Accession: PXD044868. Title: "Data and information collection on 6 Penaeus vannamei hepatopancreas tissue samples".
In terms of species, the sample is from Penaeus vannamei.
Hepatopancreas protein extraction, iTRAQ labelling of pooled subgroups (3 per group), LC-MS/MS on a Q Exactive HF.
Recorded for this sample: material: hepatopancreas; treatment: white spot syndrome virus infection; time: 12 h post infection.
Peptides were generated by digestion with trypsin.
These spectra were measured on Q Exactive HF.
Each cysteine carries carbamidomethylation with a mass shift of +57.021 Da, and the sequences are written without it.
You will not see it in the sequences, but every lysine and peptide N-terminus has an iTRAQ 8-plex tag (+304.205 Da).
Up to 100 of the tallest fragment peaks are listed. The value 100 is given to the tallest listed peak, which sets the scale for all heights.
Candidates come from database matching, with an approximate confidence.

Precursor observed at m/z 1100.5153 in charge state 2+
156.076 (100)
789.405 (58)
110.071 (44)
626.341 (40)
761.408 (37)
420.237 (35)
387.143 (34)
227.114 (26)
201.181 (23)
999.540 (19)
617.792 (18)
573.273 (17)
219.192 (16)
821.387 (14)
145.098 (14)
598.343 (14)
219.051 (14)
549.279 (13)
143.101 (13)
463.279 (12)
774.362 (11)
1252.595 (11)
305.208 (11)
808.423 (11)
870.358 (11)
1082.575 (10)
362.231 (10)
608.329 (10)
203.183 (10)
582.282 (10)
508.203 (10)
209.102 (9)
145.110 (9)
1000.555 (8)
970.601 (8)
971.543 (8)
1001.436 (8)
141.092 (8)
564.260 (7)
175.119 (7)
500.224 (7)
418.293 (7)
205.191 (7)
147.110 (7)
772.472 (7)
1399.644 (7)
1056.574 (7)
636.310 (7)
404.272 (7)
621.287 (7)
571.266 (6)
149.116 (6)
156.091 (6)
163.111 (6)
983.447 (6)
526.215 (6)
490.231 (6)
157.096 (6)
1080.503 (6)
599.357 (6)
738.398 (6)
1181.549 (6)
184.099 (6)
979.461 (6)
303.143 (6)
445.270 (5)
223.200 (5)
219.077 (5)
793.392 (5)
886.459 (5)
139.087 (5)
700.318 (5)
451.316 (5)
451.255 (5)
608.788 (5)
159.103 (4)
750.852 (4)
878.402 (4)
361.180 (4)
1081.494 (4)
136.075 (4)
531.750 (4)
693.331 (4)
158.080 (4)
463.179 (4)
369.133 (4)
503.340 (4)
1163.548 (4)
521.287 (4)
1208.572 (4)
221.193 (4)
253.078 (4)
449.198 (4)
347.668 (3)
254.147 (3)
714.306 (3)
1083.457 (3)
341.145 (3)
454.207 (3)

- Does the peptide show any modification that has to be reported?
  Negative.

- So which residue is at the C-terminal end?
  Histidine, H.

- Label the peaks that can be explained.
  [(110.071, "imm H"), (156.076, "y1"), (209.102, "y2-H2O"), (227.114, "y2"), (305.208, "intact tag"), (369.133, "y3-H2O"), (387.143, "y3"), (420.237, "b1"), (449.198, "int. AFTE"), (500.224, "y4"), (521.287, "a2"), (549.279, "b2"), (571.266, "y5"), (636.310, "b3"), (693.331, "b4"), (793.392, "a5"), (821.387, "b5"), (878.402, "b6"), (979.461, "b7"), (1001.436, "y9-H2O"), (1080.503, "b8"), (1163.548, "b9-H2O"), (1181.549, "b9"), (1252.595, "b10"), (1399.644, "b11")]

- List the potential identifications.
  DESGQGTTTAFTEAICAH
Chance of being right: 99%
Next best: none found

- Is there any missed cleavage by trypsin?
  There are none.